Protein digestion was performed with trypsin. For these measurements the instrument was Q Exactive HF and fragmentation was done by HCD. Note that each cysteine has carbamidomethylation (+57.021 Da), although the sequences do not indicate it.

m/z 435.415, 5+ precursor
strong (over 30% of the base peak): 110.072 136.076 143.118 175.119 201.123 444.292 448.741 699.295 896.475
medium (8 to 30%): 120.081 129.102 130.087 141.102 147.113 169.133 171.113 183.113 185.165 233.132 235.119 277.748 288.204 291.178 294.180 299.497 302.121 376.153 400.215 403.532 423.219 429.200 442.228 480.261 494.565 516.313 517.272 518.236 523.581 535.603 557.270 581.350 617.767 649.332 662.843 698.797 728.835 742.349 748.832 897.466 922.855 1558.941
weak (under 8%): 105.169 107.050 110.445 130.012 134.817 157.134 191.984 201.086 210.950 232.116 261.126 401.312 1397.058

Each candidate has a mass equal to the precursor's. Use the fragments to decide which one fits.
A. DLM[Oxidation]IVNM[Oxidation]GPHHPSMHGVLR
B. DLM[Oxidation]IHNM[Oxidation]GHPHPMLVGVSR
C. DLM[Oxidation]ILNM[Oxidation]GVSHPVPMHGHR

Candidate A. Matched b and y ions: 14 for A, 2 for B and 2 for C.

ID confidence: very strong
Annotation: Imm-H (110.072); y(1) (175.119); a(2) (201.123); int. LM[Oxidation]-CO (233.132); int. PH (235.119); int. LM[Oxidation] (261.126); y(2) (288.204); y(5) 2+ (291.178); y(8) 3+ (299.497); b(3) (376.153); y(7) 2+ (400.215); y(11) 3+ (423.219); int. GPHH (429.200); y(12) 3+ (442.228); y(4) (444.292); y(8) 2+ (448.741); y(9) 2+ (517.272); y(5) (581.350); y(12) 2+ (662.843); y(8) (896.475)